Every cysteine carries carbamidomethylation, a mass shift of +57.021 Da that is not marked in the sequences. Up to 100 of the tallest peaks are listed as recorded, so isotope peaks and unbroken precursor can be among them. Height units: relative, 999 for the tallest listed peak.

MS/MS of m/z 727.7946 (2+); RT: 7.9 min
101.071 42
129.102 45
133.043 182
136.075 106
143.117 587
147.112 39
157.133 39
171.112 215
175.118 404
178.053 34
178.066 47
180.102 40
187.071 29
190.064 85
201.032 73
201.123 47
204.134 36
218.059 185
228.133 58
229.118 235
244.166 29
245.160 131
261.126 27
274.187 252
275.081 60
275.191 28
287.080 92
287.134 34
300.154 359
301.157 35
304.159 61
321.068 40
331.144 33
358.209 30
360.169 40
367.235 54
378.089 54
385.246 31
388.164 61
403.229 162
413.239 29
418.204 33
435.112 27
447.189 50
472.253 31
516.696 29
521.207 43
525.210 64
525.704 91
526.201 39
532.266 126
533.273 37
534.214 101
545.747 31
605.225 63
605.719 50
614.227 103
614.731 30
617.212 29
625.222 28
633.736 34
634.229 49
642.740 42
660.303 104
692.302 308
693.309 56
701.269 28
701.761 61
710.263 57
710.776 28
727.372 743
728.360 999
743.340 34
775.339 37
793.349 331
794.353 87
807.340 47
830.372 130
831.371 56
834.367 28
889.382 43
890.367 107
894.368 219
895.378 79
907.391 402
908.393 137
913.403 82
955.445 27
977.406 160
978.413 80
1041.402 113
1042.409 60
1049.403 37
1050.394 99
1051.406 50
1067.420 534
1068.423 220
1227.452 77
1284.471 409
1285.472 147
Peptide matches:
1. GIGCCNTCEEVR [0.99]
Calculated monoisotopic mass: 1453.5748 Da
Error: -0.1 ppm
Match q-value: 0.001
Protein match: Probable endoplasmic reticulum-Golgi intermediate compartment protein 3 (ergic3, Q54DW2)
Protein's organism: Dictyostelium discoideum
Observed mass: 1453.575 Da
Annotated peaks: [(175.118, "y1+"), (274.187, "y2+"), (403.229, "y3+"), (532.266, "y4+"), (692.302, "y5+"), (793.349, "y6+"), (907.391, "y7+"), (1067.420, "y8+"), (534.214, "y8++"), (1227.452, "y9+"), (614.227, "y9++"), (1284.471, "y10+"), (642.740, "y10++"), (171.112, "b2+"), (228.133, "b3+"), (388.164, "b4+"), (775.339, "y6-H2O+"), (889.382, "y7-H2O+"), (890.367, "y7-NH3+"), (1049.403, "y8-H2O+"), (1050.394, "y8-NH3+"), (525.210, "y8-H2O++"), (525.704, "y8-NH3++"), (605.225, "y9-H2O++"), (605.719, "y9-NH3++"), (633.736, "y10-H2O++"), (634.229, "y10-NH3++"), (143.117, "a2+"), (360.169, "a4+"), (190.064, "internal-GC-CO"), (201.123, "internal-EV-CO"), (218.059, "internal-GC"), (229.118, "internal-EV"), (275.081, "internal-CN"), (321.068, "internal-CC"), (331.144, "internal-IGC"), (378.089, "internal-GCC"), (435.112, "internal-CCN"), (133.043, "imm C(cam)"), (275.191, "y2+ iso1"), (526.201, "y8-NH3++ iso1"), (533.273, "y4+ iso1"), (614.731, "y9++ iso1"), (693.309, "y5+ iso1"), (794.353, "y6+ iso1"), (908.393, "y7+ iso1"), (1051.406, "y8-NH3+ iso1"), (1068.423, "y8+ iso1"), (1285.472, "y10+ iso1")]

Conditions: The study covers Dictyostelium discoideum and Salmonella enterica subsp. enterica serovar Typhimurium str. 14028S. The sample: fraction: gel slice 6. enzyme=trypsin. Instrument used: Q Exactive. Fragmentation used: HCD.